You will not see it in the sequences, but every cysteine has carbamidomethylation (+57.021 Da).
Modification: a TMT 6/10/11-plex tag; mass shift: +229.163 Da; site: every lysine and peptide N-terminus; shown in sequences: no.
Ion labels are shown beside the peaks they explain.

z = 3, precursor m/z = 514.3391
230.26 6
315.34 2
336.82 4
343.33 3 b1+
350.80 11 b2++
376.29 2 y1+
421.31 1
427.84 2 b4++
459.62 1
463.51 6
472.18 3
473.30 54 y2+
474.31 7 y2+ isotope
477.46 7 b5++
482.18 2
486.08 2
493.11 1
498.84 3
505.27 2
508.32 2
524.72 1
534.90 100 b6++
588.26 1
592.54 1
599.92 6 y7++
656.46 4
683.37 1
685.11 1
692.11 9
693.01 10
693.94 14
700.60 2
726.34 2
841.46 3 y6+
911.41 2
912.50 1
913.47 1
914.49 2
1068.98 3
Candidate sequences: {"IKPGVDPK": 0.99}
Mods: only the fixed ones
Elemental formula: C63[13C]12H128N13[15N]3O17
Calculated monoisotopic mass: 1539.9957 Da
Matched intensity: 69%
Bond coverage: 6 of 7
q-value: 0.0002
Species: Paratrimastix pyriformis
Precursor neutral mass: 1539.995 Da
Residues the ladder does not order: P3-G4

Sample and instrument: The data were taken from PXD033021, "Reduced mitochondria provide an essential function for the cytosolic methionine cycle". This one is from Paratrimastix pyriformis. Sample conditions: material: cells; tmt channels: differential centrifugation subcellular fractions (LOPIT). enzyme=trypsin. Acquired on Orbitrap Fusion with CID. Low-resolution MS/MS; allow 0.5 m/z on fragment masses.